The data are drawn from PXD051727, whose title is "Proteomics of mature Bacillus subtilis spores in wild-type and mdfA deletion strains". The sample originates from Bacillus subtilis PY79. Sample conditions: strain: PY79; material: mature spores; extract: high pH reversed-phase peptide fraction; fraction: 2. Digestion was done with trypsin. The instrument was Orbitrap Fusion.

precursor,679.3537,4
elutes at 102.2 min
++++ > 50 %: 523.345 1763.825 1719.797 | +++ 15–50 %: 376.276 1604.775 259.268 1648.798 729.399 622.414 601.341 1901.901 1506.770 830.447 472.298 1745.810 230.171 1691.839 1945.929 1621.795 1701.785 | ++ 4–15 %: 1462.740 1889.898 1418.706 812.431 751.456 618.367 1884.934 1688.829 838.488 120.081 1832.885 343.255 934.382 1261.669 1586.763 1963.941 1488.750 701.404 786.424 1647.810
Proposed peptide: (tmt)-IEEQTPVGVLEADDLSEVFK(tmt) plus a potassium ion in place of a proton (+37.956 Da), site not determined (0.90)
Source protein: Spore coat protein B (cotB, P07789)
Peak identities:
120.081: Imm-F
230.171: tag ion
343.255: b1
376.276: y1
472.298: b2
523.345: y2
601.341: b3
622.414: y3
701.404: a4
729.399: b4
751.456: y4
812.431: b5-H2O
830.447: b5
838.488: y5
1462.740: b11
1648.798: b13
1688.829: y13
1745.810: b14-H2O
1763.825: b14
1945.929: b16-H2O
1963.941: b16